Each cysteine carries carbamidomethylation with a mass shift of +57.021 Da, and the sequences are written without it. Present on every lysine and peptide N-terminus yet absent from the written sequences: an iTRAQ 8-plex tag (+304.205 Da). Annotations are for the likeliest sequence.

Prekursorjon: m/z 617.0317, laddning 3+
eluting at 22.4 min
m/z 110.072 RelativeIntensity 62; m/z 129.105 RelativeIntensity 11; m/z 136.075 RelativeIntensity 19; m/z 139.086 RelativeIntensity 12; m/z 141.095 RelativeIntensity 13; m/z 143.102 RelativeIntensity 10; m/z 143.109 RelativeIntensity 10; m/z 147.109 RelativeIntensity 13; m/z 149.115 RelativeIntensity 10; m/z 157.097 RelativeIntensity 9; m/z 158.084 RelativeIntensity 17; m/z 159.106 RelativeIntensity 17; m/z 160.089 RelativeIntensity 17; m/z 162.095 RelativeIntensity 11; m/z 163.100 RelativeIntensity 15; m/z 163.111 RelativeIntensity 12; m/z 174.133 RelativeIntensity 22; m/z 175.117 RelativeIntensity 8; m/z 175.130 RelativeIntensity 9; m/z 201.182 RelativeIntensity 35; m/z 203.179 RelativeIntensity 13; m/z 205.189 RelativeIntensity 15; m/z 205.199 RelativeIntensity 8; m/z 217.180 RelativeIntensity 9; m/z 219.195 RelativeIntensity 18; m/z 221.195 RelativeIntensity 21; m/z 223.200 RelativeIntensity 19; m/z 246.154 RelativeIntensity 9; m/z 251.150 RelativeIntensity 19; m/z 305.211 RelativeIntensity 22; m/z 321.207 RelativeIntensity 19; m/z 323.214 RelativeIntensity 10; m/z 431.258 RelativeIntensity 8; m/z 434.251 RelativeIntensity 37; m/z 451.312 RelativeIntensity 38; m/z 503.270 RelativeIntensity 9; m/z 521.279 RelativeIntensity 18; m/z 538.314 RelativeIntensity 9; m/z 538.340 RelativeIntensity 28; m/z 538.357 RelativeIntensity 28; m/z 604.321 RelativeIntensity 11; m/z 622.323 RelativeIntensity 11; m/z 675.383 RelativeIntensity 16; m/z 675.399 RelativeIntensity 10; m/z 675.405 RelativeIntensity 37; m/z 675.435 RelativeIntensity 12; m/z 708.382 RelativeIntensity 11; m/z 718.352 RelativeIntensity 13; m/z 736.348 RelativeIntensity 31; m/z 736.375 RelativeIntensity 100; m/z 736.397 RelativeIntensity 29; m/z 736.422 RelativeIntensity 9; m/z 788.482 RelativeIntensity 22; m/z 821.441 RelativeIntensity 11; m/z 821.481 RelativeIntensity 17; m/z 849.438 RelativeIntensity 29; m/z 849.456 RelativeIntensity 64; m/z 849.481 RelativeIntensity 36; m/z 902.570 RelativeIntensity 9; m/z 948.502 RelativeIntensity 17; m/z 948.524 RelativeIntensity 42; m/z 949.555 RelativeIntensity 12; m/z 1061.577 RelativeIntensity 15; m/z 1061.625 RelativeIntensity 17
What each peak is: y1 +K at 451.312, y2 +S at 538.357, y3 +H at 675.405, y4 +I at 788.482, b1 +E at 434.251, b2 +S at 521.279, b3 +T at 622.323, b4 +N at 736.375, b5 +I at 849.456, b6 +V at 948.524, b7 +I at 1061.625, b2-H2O at 503.270, b3-H2O at 604.321, b4-H2O at 718.352, a4 at 708.382, imm. H at 110.072, intact tag at 305.211
Proposed peptide: ESTNIVIIHSK
How sure: high, 90%
Modified residues: only the fixed ones | Molecular formula: C68[13C]14H141N21[15N]2O24 | Calculated monoisotopic mass: 1848.0930 Da | Protein's organism: Felis catus | Measured neutral mass: 1848.073 Da | Order not shown by the fragments: none

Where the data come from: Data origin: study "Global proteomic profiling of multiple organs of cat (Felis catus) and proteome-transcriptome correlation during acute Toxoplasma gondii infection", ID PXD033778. The sample was prepared from Felis catus. The sample: time: 7 days post-infection. The protein sample was treated with trypsin for digestion. Measured on TripleTOF 5600.